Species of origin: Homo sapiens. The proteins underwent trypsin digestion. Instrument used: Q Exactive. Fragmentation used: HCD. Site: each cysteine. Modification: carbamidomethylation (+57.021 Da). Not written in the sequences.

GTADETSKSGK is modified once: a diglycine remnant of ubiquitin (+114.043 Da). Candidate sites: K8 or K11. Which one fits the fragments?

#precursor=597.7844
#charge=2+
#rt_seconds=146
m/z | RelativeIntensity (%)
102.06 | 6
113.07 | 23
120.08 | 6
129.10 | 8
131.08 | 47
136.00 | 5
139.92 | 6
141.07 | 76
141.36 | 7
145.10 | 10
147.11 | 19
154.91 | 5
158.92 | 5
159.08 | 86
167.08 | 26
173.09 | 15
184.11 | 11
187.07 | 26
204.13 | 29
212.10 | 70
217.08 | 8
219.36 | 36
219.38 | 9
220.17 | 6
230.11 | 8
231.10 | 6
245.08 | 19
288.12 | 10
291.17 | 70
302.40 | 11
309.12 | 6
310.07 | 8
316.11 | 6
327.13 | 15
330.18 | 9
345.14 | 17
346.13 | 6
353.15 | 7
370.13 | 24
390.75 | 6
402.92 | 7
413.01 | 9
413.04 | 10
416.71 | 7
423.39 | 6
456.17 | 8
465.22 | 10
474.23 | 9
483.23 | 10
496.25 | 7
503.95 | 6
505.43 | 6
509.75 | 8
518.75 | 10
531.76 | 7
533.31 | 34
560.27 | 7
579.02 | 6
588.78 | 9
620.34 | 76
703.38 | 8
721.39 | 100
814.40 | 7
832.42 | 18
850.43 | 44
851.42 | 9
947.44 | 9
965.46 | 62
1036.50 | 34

Answer: K8 (GTADETSK[+114.0429]SGK). y1 at 147.11, y2 at 204.13 and y3 at 291.17 will fit K8 but will not fit K11.

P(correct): 0.99
Fragment annotation: 102.06: E immonium, 129.10: y1-H2O, 131.08: a2, 141.07: b2-H2O, 145.10: internal-TA-CO, 147.11: y1, 159.08: b2, 173.09: internal-TA, 187.07: internal-AD, 204.13: y2, 212.10: b3-H2O, 217.08: internal-DE-CO, 230.11: b3, 231.10: internal-ET, 245.08: internal-DE, 288.12: internal-TAD, 291.17: y3, 316.11: internal-ADE, 327.13: b4-H2O, 330.18: internal-SK[+114.0429], 345.14: b4, 346.13: internal-DET, 416.71: y7-H2O^2+, 456.17: b5-H2O, 474.23: y8-H2O^2+, 483.23: y8^2+, 509.75: y9-H2O^2+, 518.75: y9^2+, 533.31: y4, 560.27: y10-H2O^2+, 588.78: precursor-H2O^2+, 620.34: y5, 703.38: y6-H2O, 721.39: y6, 832.42: y7-H2O, 850.43: y7, 947.44: y8-H2O, 965.46: y8, 1036.50: y9